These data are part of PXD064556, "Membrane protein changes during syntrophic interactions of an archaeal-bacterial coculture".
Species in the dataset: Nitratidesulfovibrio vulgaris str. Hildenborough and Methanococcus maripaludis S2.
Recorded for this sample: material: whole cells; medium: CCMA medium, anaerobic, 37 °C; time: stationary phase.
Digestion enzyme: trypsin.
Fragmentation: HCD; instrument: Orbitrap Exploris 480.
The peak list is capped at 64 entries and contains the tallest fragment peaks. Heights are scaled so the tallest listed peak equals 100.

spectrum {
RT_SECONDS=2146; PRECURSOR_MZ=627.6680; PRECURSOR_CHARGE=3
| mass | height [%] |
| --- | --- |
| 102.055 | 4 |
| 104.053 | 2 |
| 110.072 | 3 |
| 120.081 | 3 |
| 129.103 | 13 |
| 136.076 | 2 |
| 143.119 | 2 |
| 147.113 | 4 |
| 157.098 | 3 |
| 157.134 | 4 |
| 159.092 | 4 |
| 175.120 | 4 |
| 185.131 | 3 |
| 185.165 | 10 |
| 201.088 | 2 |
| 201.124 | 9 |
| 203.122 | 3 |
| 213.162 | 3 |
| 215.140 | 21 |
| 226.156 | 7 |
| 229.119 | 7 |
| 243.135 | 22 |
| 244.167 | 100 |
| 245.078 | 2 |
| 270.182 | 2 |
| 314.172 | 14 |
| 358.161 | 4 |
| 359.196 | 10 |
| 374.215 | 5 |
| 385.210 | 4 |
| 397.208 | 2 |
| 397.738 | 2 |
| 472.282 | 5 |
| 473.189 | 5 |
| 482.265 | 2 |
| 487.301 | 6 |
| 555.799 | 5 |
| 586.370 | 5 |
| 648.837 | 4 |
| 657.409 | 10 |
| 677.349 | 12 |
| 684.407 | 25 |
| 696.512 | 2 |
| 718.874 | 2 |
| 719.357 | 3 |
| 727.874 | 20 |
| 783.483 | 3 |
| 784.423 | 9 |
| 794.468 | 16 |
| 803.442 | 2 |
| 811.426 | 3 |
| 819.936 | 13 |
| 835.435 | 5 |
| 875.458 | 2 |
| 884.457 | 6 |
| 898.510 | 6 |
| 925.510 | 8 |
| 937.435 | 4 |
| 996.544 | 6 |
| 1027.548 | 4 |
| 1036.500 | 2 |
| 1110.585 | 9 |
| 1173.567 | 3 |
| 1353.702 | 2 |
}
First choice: IEALTGWNAMHAVLAQR (very high, 99%)
Calculated monoisotopic mass: 1879.9727 Da | Share of listed intensity explained: 50% | Cleavages seen: 15 of 16 | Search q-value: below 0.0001 | Protein: Alanine--tRNA ligase (alaS, P61700) | Organism: Nitratidesulfovibrio vulgaris | Precursor neutral mass: 1879.982 Da
Fragment assignments:
ion	m/z
y(1)	175.120
y(3)	374.215
y(4)	487.301
y(5)	586.370
y(6)	657.409
y(7)	794.468
y(7)++	397.738
y(8)	925.510
y(9)	996.544
y(10)	1110.585
y(10)++	555.799
y(11)++	648.837
y(12)	1353.702
y(12)++	677.349
y(13)++	727.874
y(14)++	784.423
y(15)++	819.936
y(16)++	884.457
b(2)	243.135
b(3)	314.172
y(13)-H2O++	718.874
y(13)-NH3++	719.357
y(15)-NH3++	811.426
y(16)-H2O++	875.458
a(2)	215.140
int(AL-CO)	157.134
int(AL)	185.131
int(VL-CO)	185.165
int(EA)	201.088
int(VL)	213.162
imm. E	102.055
imm. M	104.053
imm. H	110.072
imm. W	159.092
Further peaks fit a co-eluting peptide: DLEDVPADLLR (2+, m/z 628.33): b(2) 229.119, b(3) 358.161, b(4) 473.189, y(6) 684.407, y(8) 898.510, y(9) 1027.548